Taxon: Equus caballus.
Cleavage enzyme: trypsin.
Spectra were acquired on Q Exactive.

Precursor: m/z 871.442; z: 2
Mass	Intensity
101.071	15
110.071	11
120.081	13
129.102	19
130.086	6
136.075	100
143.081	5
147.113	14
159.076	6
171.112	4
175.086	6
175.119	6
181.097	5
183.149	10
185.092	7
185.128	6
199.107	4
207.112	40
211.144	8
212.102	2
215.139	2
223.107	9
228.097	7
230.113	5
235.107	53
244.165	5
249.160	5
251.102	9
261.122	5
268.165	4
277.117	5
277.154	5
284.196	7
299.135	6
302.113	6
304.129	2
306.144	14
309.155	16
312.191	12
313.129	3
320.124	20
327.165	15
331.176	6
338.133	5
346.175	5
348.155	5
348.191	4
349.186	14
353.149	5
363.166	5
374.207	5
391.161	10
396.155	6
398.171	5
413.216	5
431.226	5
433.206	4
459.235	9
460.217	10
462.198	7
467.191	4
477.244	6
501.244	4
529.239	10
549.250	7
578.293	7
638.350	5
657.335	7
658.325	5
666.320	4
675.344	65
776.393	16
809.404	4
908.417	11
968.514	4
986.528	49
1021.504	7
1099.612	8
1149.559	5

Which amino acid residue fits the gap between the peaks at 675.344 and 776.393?
The distance between the peaks is 101.049, which fits the residue mass of threonine (T), 101.048.

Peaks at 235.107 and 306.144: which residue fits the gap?
Subtraction gives 71.037, which matches the residue mass of alanine (A) (71.037).

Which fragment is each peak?
101.071  immonium Q
129.102  y1-H2O
130.086  y1-NH3
136.075  immonium Y
143.081  AA internal
147.113  y1
159.076  AS internal
171.112  TP-CO internal
181.097  TP-H2O internal
183.149  LP-CO internal
199.107  TP internal
207.112  a2
211.144  LP internal
212.102  TQ-H2O internal
215.139  LT internal
223.107  SY-CO internal
230.113  TQ internal
235.107  b2
249.160  YL-CO internal
251.102  SY internal
277.154  YL internal
306.144  b3
309.155  PTQ-H2O internal
312.191  PLT internal
320.124  SSY-H2O internal
327.165  PTQ internal
331.176  y2-H2O
338.133  SSY internal
349.186  y2
374.207  YLP internal
459.235  y3-H2O
460.217  y3-NH3
462.198  b5-H2O
477.244  y3
529.239  PTQW(+15.99) internal
578.293  y4
638.350  PLTPTQ internal
657.335  y5-H2O
675.344  y5
776.393  y6
968.514  y8-H2O
986.528  y8
1099.612  y9

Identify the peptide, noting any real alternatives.
YAASSYLPLTPTQW(+15.99)K [0.90]

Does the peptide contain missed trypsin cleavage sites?
Count: 0.